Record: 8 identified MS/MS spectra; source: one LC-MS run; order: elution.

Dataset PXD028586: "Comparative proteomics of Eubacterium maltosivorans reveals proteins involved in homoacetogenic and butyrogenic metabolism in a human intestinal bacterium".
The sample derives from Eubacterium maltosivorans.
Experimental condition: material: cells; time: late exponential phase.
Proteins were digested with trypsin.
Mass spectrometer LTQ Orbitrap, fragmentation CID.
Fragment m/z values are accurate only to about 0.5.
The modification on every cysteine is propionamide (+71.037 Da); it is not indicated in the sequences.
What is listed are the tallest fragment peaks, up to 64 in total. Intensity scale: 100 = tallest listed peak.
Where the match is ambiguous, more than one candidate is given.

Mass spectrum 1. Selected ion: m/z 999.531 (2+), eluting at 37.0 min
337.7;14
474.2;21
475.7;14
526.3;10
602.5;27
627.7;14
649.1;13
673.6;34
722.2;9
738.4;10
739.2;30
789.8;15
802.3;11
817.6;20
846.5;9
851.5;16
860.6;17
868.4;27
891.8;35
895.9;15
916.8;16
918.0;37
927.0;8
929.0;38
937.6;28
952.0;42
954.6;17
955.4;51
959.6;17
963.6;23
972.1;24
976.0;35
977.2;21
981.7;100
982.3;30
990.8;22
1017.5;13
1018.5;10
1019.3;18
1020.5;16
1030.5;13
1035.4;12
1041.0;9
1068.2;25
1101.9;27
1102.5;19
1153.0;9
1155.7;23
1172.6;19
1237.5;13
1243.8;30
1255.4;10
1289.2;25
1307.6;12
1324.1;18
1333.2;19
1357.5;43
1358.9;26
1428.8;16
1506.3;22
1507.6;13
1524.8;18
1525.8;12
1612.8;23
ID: AAILNSANAAAANTAAKPETK - high, 99%
Theoretical neutral mass: 1997.0542 Da
Protein match: Cell division protein FtsZ (ftsZ, A0A2A5T9U2)
Annotated peaks:
337.7;14 n/a
474.2;21 n/a
475.7;14 n/a
526.3;10 n/a
602.5;27 y5
627.7;14 n/a
649.1;13 n/a
673.6;34 y6
722.2;9 n/a
738.4;10 n/a
739.2;30 n/a
789.8;15 n/a
802.3;11 n/a
817.6;20 n/a
846.5;9 n/a
851.5;16 n/a
860.6;17 n/a
868.4;27 n/a
891.8;35 n/a
895.9;15 n/a
916.8;16 n/a
918.0;37 n/a
927.0;8 n/a
929.0;38 n/a
937.6;28 n/a
952.0;42 n/a
954.6;17 n/a
955.4;51 n/a
959.6;17 y9
963.6;23 n/a
972.1;24 n/a
976.0;35 n/a
977.2;21 n/a
981.7;100 n/a
982.3;30 n/a
990.8;22 parent-H2O++
1017.5;13 n/a
1018.5;10 n/a
1019.3;18 n/a
1020.5;16 n/a
1030.5;13 y10
1035.4;12 n/a
1041.0;9 n/a
1068.2;25 n/a
1101.9;27 y11
1102.5;19 n/a
1153.0;9 n/a
1155.7;23 y12-NH3
1172.6;19 y12
1237.5;13 n/a
1243.8;30 y13
1255.4;10 n/a
1289.2;25 n/a
1307.6;12 n/a
1324.1;18 n/a
1333.2;19 n/a
1357.5;43 n/a
1358.9;26 n/a
1428.8;16 y15
1506.3;22 n/a
1507.6;13 n/a
1524.8;18 n/a
1525.8;12 n/a
1612.8;23 n/a

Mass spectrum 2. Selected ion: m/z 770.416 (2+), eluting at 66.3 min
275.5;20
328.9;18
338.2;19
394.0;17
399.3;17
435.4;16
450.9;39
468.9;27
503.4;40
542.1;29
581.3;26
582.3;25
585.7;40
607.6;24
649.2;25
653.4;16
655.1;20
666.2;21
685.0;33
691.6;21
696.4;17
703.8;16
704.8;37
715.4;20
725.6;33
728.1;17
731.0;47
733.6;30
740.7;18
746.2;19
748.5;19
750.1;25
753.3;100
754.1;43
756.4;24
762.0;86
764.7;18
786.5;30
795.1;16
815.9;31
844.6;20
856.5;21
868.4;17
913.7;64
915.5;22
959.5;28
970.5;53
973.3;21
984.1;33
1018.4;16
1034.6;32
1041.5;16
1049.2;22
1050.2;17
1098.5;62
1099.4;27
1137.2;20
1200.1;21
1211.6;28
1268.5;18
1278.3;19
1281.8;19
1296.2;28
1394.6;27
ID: SAGIIGAGGAGFPTHVK - high, 99%
Theoretical neutral mass: 1538.8205 Da
Protein match: Electron transport complex protein RnfC (CPZ25_010660, A0A4P9C8F2)
Annotated peaks:
275.5;20 n/a
328.9;18 n/a
338.2;19 n/a
394.0;17 n/a
399.3;17 n/a
435.4;16 n/a
450.9;39 n/a
468.9;27 n/a
503.4;40 n/a
542.1;29 n/a
581.3;26 y5
582.3;25 n/a
585.7;40 n/a
607.6;24 n/a
649.2;25 n/a
653.4;16 n/a
655.1;20 n/a
666.2;21 n/a
685.0;33 n/a
691.6;21 y15++
696.4;17 n/a
703.8;16 n/a
704.8;37 n/a
715.4;20 n/a
725.6;33 n/a
728.1;17 n/a
731.0;47 n/a
733.6;30 n/a
740.7;18 n/a
746.2;19 n/a
748.5;19 n/a
750.1;25 n/a
753.3;100 n/a
754.1;43 n/a
756.4;24 n/a
762.0;86 n/a
764.7;18 n/a
786.5;30 n/a
795.1;16 n/a
815.9;31 n/a
844.6;20 n/a
856.5;21 y8
868.4;17 n/a
913.7;64 n/a
915.5;22 n/a
959.5;28 b12
970.5;53 y10
973.3;21 n/a
984.1;33 n/a
1018.4;16 n/a
1034.6;32 n/a
1041.5;16 y11
1049.2;22 n/a
1050.2;17 n/a
1098.5;62 y12
1099.4;27 y12 isotope
1137.2;20 n/a
1200.1;21 n/a
1211.6;28 y13
1268.5;18 n/a
1278.3;19 n/a
1281.8;19 n/a
1296.2;28 n/a
1394.6;27 n/a

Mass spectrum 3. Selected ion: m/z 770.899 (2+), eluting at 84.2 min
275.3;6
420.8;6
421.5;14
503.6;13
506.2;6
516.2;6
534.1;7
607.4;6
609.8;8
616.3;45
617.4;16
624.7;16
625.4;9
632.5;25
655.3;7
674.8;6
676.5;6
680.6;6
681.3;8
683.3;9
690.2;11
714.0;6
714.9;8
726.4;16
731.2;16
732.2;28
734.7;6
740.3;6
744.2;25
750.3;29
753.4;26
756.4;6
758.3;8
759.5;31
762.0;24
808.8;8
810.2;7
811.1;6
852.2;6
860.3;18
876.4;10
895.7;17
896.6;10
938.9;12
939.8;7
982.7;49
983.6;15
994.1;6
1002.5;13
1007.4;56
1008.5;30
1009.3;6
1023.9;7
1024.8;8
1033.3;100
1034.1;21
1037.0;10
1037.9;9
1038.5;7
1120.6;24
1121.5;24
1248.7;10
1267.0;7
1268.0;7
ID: YEQIFEVEDLKK - high, 99%
Theoretical neutral mass: 1539.7821 Da
Protein match: CRISPR-associated protein (CPZ25_013990, A0A4P9CA33)
Annotated peaks:
275.3;6 y2
420.8;6 n/a
421.5;14 n/a
503.6;13 n/a
506.2;6 a4
516.2;6 b4-H2O
534.1;7 b4
607.4;6 n/a
609.8;8 n/a
616.3;45 n/a
617.4;16 n/a
624.7;16 y10++
625.4;9 n/a
632.5;25 y5
655.3;7 n/a
674.8;6 n/a
676.5;6 n/a
680.6;6 n/a
681.3;8 b5
683.3;9 n/a
690.2;11 n/a
714.0;6 n/a
714.9;8 n/a
726.4;16 n/a
731.2;16 y6
732.2;28 n/a
734.7;6 n/a
740.3;6 n/a
744.2;25 n/a
750.3;29 n/a
753.4;26 n/a
756.4;6 n/a
758.3;8 n/a
759.5;31 n/a
762.0;24 parent-H2O++
808.8;8 n/a
810.2;7 b6
811.1;6 n/a
852.2;6 n/a
860.3;18 y7
876.4;10 n/a
895.7;17 n/a
896.6;10 n/a
938.9;12 n/a
939.8;7 n/a
982.7;49 n/a
983.6;15 n/a
994.1;6 n/a
1002.5;13 n/a
1007.4;56 y8
1008.5;30 y8 isotope
1009.3;6 n/a
1023.9;7 n/a
1024.8;8 n/a
1033.3;100 n/a
1034.1;21 n/a
1037.0;10 n/a
1037.9;9 n/a
1038.5;7 b8
1120.6;24 y9
1121.5;24 n/a
1248.7;10 y10
1267.0;7 n/a
1268.0;7 n/a

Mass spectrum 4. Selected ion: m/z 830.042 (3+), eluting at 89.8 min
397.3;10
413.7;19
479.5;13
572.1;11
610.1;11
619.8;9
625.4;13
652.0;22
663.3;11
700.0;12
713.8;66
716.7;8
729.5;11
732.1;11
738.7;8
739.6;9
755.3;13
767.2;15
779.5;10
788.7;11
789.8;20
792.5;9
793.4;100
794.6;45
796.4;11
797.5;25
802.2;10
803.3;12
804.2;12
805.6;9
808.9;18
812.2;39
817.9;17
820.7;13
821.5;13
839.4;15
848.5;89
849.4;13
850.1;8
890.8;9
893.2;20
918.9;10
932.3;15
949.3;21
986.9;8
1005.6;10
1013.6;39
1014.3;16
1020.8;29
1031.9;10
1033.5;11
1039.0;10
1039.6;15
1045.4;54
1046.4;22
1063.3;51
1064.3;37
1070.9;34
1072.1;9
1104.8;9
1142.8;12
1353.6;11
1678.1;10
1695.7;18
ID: EMSGRLEEMPGEEGYPAYLSSR - fairly high, 90%
Theoretical neutral mass: 2487.1046 Da
Protein match: V-type ATP synthase alpha chain (atpA, A0A4P9CF48)
Annotated peaks:
397.3;10 y7++
413.7;19 n/a
479.5;13 n/a
572.1;11 y10++ or b10-H2O++
610.1;11 n/a
619.8;9 n/a
625.4;13 y5
652.0;22 n/a
663.3;11 n/a
700.0;12 n/a
713.8;66 y13++
716.7;8 n/a
729.5;11 b13-H2O++
732.1;11 n/a
738.7;8 b13++
739.6;9 n/a
755.3;13 n/a
767.2;15 b14++
779.5;10 n/a
788.7;11 n/a
789.8;20 n/a
792.5;9 n/a
793.4;100 y7
794.6;45 y7 isotope
796.4;11 n/a
797.5;25 n/a
802.2;10 n/a
803.3;12 b7
804.2;12 n/a
805.6;9 n/a
808.9;18 n/a
812.2;39 n/a
817.9;17 n/a
820.7;13 n/a
821.5;13 n/a
839.4;15 b15-H2O++
848.5;89 b15++
849.4;13 n/a
850.1;8 n/a
890.8;9 n/a
893.2;20 n/a
918.9;10 n/a
932.3;15 b8 or b17++
949.3;21 n/a
986.9;8 n/a
1005.6;10 n/a
1013.6;39 y9
1014.3;16 b18++
1020.8;29 n/a
1031.9;10 n/a
1033.5;11 n/a
1039.0;10 n/a
1039.6;15 n/a
1045.4;54 b9-H2O
1046.4;22 b9-H2O isotope
1063.3;51 b9
1064.3;37 b9 isotope
1070.9;34 y19++ or b19++
1072.1;9 n/a
1104.8;9 n/a
1142.8;12 n/a
1353.6;11 n/a
1678.1;10 n/a
1695.7;18 b15

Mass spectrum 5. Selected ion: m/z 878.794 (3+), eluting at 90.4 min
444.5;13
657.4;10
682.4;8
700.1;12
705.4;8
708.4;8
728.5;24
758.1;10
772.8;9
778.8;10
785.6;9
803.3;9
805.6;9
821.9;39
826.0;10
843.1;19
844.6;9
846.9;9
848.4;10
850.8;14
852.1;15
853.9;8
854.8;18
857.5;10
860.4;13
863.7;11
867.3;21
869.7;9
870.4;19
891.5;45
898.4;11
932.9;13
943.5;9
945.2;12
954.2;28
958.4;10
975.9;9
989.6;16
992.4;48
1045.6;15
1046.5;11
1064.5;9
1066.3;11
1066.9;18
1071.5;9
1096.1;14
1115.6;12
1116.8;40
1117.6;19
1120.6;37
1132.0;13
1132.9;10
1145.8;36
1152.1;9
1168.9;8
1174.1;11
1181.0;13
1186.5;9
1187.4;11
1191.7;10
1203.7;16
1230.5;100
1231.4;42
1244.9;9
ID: VSDALAKEEKDSVAAQTYANVVAVR - high, 99%
Theoretical neutral mass: 2633.3661 Da
Protein match: Lipoprotein (CPZ25_017665, A0A4P9CBQ6)
Annotated peaks:
444.5;13 n/a
657.4;10 y6
682.4;8 n/a
700.1;12 n/a
705.4;8 n/a
708.4;8 n/a
728.5;24 y7
758.1;10 b15++
772.8;9 n/a
778.8;10 n/a
785.6;9 n/a
803.3;9 n/a
805.6;9 n/a
821.9;39 b16++
826.0;10 n/a
843.1;19 n/a
844.6;9 n/a
846.9;9 n/a
848.4;10 n/a
850.8;14 n/a
852.1;15 n/a
853.9;8 n/a
854.8;18 n/a
857.5;10 n/a
860.4;13 n/a
863.7;11 n/a
867.3;21 n/a
869.7;9 n/a
870.4;19 n/a
891.5;45 y8
898.4;11 n/a
932.9;13 n/a
943.5;9 b9
945.2;12 n/a
954.2;28 b18++
958.4;10 n/a
975.9;9 n/a
989.6;16 b19++
992.4;48 y9
1045.6;15 n/a
1046.5;11 n/a
1064.5;9 n/a
1066.3;11 n/a
1066.9;18 n/a
1071.5;9 b10
1096.1;14 b21++
1115.6;12 n/a
1116.8;40 n/a
1117.6;19 n/a
1120.6;37 y10
1132.0;13 y21++
1132.9;10 n/a
1145.8;36 b22++
1152.1;9 n/a
1168.9;8 n/a
1174.1;11 n/a
1181.0;13 n/a
1186.5;9 b11
1187.4;11 n/a
1191.7;10 y11
1203.7;16 n/a
1230.5;100 b24++
1231.4;42 n/a
1244.9;9 n/a

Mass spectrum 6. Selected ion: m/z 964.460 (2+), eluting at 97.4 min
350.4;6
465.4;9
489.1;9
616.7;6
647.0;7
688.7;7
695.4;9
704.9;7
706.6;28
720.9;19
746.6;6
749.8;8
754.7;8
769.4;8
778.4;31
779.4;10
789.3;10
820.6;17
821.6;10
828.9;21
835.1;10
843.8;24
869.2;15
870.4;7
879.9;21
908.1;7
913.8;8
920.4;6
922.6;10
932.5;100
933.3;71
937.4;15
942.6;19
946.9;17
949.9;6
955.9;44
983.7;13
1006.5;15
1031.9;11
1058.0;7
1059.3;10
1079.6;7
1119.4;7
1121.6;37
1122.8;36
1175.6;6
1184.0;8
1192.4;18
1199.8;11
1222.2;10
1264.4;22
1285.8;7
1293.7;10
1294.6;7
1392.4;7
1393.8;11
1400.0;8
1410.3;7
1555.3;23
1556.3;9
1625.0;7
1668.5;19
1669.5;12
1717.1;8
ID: GITTYEAADHYAM(ox)DIIK - high, 99%
Theoretical neutral mass: 1926.9033 Da
Protein match: Glu/Leu/Phe/Val dehydrogenase (CPZ25_019405, A0A4P9CF56)
Annotated peaks:
350.4;6 n/a
465.4;9 n/a
489.1;9 n/a
616.7;6 n/a
647.0;7 b6-H2O
688.7;7 n/a
695.4;9 n/a
704.9;7 n/a
706.6;28 n/a
720.9;19 b13++
746.6;6 n/a
749.8;8 n/a
754.7;8 n/a
769.4;8 n/a
778.4;31 y13++ or b14++
779.4;10 n/a
789.3;10 b8-H2O
820.6;17 n/a
821.6;10 n/a
828.9;21 y14++
835.1;10 n/a
843.8;24 n/a
869.2;15 y7
870.4;7 y7 isotope
879.9;21 n/a
908.1;7 n/a
913.8;8 n/a
920.4;6 n/a
922.6;10 n/a
932.5;100 n/a
933.3;71 n/a
937.4;15 n/a
942.6;19 n/a
946.9;17 n/a
949.9;6 n/a
955.9;44 n/a
983.7;13 n/a
1006.5;15 y8
1031.9;11 n/a
1058.0;7 n/a
1059.3;10 b10
1079.6;7 n/a
1119.4;7 n/a
1121.6;37 y9
1122.8;36 n/a
1175.6;6 n/a
1184.0;8 n/a
1192.4;18 y10
1199.8;11 n/a
1222.2;10 b11
1264.4;22 n/a
1285.8;7 n/a
1293.7;10 n/a
1294.6;7 n/a
1392.4;7 y12
1393.8;11 n/a
1400.0;8 n/a
1410.3;7 n/a
1555.3;23 b14 or y13
1556.3;9 n/a
1625.0;7 n/a
1668.5;19 b15
1669.5;12 b15 isotope
1717.1;8 n/a

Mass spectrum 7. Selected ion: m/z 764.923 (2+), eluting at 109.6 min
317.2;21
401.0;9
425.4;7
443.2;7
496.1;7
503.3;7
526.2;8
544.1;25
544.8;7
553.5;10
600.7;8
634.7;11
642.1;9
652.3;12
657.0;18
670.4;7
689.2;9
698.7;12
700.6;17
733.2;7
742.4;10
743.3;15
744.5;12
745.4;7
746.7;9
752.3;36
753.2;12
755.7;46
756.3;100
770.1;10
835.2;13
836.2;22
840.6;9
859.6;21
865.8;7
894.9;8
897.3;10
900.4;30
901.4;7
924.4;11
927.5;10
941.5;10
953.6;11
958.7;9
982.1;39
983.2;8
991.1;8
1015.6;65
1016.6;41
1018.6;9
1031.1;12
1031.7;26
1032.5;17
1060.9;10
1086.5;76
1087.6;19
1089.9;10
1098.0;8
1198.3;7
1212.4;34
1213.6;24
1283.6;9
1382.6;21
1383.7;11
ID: ESLIAGVDKLADAVK - fairly high, 90%
Theoretical neutral mass: 1527.8508 Da
Protein match: Chaperonin GroEL (groL, A0A4P9CBZ7)
Annotated peaks:
317.2;21 y3
401.0;9 n/a
425.4;7 b4-H2O
443.2;7 b4
496.1;7 b5-H2O
503.3;7 y5
526.2;8 n/a
544.1;25 y11++
544.8;7 n/a
553.5;10 n/a
600.7;8 y12++
634.7;11 n/a
642.1;9 n/a
652.3;12 b7-H2O
657.0;18 y13++
670.4;7 b7
689.2;9 n/a
698.7;12 n/a
700.6;17 y14++
733.2;7 n/a
742.4;10 n/a
743.3;15 n/a
744.5;12 y7
745.4;7 y7 isotope
746.7;9 n/a
752.3;36 n/a
753.2;12 n/a
755.7;46 n/a
756.3;100 parent-H2O++
770.1;10 n/a
835.2;13 n/a
836.2;22 n/a
840.6;9 n/a
859.6;21 y8
865.8;7 n/a
894.9;8 n/a
897.3;10 n/a
900.4;30 n/a
901.4;7 n/a
924.4;11 n/a
927.5;10 n/a
941.5;10 y9-NH3
953.6;11 n/a
958.7;9 y9
982.1;39 n/a
983.2;8 n/a
991.1;8 n/a
1015.6;65 y10
1016.6;41 y10 isotope
1018.6;9 n/a
1031.1;12 n/a
1031.7;26 n/a
1032.5;17 n/a
1060.9;10 n/a
1086.5;76 y11
1087.6;19 y11 isotope
1089.9;10 n/a
1098.0;8 n/a
1198.3;7 n/a
1212.4;34 b12
1213.6;24 n/a
1283.6;9 b13
1382.6;21 n/a
1383.7;11 n/a

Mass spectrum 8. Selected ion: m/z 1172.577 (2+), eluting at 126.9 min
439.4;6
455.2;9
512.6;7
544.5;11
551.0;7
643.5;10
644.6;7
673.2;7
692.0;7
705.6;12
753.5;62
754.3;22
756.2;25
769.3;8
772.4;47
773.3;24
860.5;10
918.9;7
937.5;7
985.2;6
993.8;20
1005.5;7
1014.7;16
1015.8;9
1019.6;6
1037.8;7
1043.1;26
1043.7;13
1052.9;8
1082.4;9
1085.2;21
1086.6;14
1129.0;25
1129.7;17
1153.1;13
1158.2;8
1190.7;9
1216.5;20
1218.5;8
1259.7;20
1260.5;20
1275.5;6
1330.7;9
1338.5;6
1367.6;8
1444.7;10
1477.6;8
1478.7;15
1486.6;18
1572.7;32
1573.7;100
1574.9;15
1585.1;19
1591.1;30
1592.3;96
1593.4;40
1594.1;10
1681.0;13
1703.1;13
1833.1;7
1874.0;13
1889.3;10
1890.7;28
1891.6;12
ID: GMEHGMEPTDMLFDPLALVIK - high, 99%
Theoretical neutral mass: 2343.1313 Da
Protein match: Carbon monoxide dehydrogenase (CPZ25_018700, A0A4P9CCA5)
Annotated peaks:
439.4;6 n/a
455.2;9 b4
512.6;7 n/a
544.5;11 n/a
551.0;7 n/a
643.5;10 n/a
644.6;7 n/a
673.2;7 n/a
692.0;7 n/a
705.6;12 n/a
753.5;62 y7
754.3;22 n/a
756.2;25 n/a
769.3;8 n/a
772.4;47 b7
773.3;24 b7 isotope
860.5;10 n/a
918.9;7 n/a
937.5;7 n/a
985.2;6 n/a
993.8;20 n/a
1005.5;7 n/a
1014.7;16 n/a
1015.8;9 n/a
1019.6;6 n/a
1037.8;7 n/a
1043.1;26 b19++
1043.7;13 n/a
1052.9;8 n/a
1082.4;9 n/a
1085.2;21 b10
1086.6;14 n/a
1129.0;25 n/a
1129.7;17 n/a
1153.1;13 n/a
1158.2;8 n/a
1190.7;9 n/a
1216.5;20 b11
1218.5;8 n/a
1259.7;20 y11
1260.5;20 y11 isotope
1275.5;6 n/a
1330.7;9 n/a
1338.5;6 n/a
1367.6;8 n/a
1444.7;10 n/a
1477.6;8 n/a
1478.7;15 n/a
1486.6;18 n/a
1572.7;32 y14
1573.7;100 b14-H2O
1574.9;15 n/a
1585.1;19 n/a
1591.1;30 n/a
1592.3;96 n/a
1593.4;40 n/a
1594.1;10 n/a
1681.0;13 n/a
1703.1;13 n/a
1833.1;7 y16
1874.0;13 n/a
1889.3;10 n/a
1890.7;28 n/a
1891.6;12 n/a